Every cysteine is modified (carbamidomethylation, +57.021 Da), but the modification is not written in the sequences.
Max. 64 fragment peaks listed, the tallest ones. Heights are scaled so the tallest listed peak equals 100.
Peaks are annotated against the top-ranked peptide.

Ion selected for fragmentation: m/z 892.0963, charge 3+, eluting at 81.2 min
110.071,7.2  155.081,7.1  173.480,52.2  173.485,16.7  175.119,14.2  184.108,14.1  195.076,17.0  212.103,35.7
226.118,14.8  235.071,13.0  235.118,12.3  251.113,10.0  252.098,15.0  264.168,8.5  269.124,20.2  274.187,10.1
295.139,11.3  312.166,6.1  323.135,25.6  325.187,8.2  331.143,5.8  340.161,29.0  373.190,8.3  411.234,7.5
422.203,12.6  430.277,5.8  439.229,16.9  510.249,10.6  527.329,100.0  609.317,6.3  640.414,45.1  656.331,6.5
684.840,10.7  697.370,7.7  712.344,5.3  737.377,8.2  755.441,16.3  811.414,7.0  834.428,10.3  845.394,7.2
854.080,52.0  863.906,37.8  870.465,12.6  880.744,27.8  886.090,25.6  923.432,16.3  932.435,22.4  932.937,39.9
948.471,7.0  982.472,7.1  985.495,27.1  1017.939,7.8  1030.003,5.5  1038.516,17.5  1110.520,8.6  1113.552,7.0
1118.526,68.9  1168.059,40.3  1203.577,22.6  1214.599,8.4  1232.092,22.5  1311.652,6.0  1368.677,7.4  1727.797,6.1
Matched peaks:
527.329 y5
1118.526 y20(2+)
854.080 y24(3+)
640.414 y6
1168.059 y21(2+)
932.937 y17(2+) isotope
863.906 y16(2+)
212.103 b2
340.161 b4
985.495 y9
886.090 precursor-H2O(3+)
323.135 b4-NH3
1203.577 y22(2+)
1232.092 y23(2+)
932.435 y17(2+)
269.124 b3
1038.516 y19(2+)
195.076 b2-NH3
439.229 b5
755.441 y7
923.432 y17-H2O(2+)
252.098 b3-NH3
226.118 int(PGA)
175.119 y1
184.108 a2
422.203 b5-NH3
870.465 y8
235.118 int(HP)
684.840 y13(2+)
510.249 int(CLVH)
274.187 y2
251.113 b3-H2O
264.168 y5(2+)
1214.599 y11
373.190 int(VCL)
325.187 int(PGAV)
1017.939 b19(2+)
411.234 a5
1368.677 y13
110.071 imm H
845.394 b16(2+)
155.081 int(PG)
1113.552 y10
811.414 b8
948.471 b9
656.331 y12(2+)
312.166 a4
1311.652 y12
430.277 y4
331.143 int(AVC)
1030.003 y19-NH3(2+)
712.344 b7
Call: NPGAVCLVHPTCGPTQDDDIPGVVR
Confidence: near certain, 99%
Molecular formula: C112H180N34O38S2; Error: +1.2 ppm; Explained intensity: 85%; Bonds covered: 21 of 24; Observed mass: 2673.267 Da; Order not shown by the fragments: P10-C12, G22-V23

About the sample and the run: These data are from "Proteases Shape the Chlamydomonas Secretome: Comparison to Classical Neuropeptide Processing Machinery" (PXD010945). The origin of the sample is Chlamydomonas reinhardtii. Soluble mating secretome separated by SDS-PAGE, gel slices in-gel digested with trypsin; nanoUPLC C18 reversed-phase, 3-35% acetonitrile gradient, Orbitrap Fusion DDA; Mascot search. Experimental condition: material: soluble secretome of mating gametes; extract: SDS-PAGE gel slice, tryptic digest. Proteins were proteolysed with trypsin. Measured on Orbitrap Fusion (HCD).